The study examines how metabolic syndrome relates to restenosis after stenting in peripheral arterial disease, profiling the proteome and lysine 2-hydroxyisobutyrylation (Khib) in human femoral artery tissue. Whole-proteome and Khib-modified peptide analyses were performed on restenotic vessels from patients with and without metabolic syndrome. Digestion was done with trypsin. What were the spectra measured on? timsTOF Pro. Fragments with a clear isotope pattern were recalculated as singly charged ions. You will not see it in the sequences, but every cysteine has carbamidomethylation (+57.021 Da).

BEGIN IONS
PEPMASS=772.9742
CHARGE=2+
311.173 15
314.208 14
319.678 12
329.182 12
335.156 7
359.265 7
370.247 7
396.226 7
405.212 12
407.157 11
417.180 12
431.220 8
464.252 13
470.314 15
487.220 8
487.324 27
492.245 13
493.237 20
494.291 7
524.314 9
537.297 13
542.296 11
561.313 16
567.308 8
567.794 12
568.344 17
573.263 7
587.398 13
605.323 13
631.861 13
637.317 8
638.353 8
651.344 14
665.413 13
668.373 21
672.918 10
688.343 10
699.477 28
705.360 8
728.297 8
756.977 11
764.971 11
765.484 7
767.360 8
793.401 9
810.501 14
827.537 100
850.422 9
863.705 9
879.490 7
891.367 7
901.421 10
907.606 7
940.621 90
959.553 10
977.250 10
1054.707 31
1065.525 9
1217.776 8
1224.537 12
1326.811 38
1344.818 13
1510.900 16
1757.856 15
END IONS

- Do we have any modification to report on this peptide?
  No, there is none to report.

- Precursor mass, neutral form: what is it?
  The value is 1543.934 Da, the product of (m/z − 1.00728) and 2.

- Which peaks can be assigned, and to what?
    311.17 b3-H2O
  329.18 b3
  359.27 y3
  405.21 internal QYL
  464.25 a4
  487.32 y4
  492.25 b4
  605.32 b5
  672.92 y11²⁺
  699.48 y6
  810.50 y7-NH3
  827.54 y7
  940.62 y8
  959.55 b8
  1344.82 y11

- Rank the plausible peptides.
  LSQYLIQLVQVLK, 0.90 / LSQYLLQLVQVLK, 0.10